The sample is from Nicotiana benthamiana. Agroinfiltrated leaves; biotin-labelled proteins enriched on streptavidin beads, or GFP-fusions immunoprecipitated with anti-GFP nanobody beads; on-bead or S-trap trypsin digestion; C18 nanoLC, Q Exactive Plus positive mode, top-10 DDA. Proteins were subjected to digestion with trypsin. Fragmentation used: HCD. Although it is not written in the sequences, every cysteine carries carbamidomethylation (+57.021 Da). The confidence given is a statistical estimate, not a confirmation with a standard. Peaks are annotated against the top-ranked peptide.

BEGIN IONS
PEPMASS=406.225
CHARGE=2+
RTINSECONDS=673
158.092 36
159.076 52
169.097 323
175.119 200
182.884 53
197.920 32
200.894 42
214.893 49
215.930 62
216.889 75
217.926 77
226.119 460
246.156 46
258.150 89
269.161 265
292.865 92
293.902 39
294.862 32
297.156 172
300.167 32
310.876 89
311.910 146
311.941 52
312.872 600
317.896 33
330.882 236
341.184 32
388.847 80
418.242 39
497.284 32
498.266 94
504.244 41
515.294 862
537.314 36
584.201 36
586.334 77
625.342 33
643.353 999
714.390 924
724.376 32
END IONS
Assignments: 175.119 = y1+; 246.156 = y2+; 418.242 = y4+; 515.294 = y5+; 258.150 = y5++; 586.334 = y6+; 643.353 = y7+; 714.390 = y8+; 169.097 = b2+; 226.119 = b3+; 297.156 = b4+; 158.092 = y1-NH3+; 300.167 = y3-NH3+; 497.284 = y5-H2O+; 498.266 = y5-NH3+; 625.342 = y7-H2O+; 269.161 = a4+; 341.184 = int. APTA
Best hit: PAGAPTAAR - 0.99
Modified residues: none
Calculated mass: 810.4348 Da
Intensity explained: 70%
Backbone bonds with an ion: 7 of 8
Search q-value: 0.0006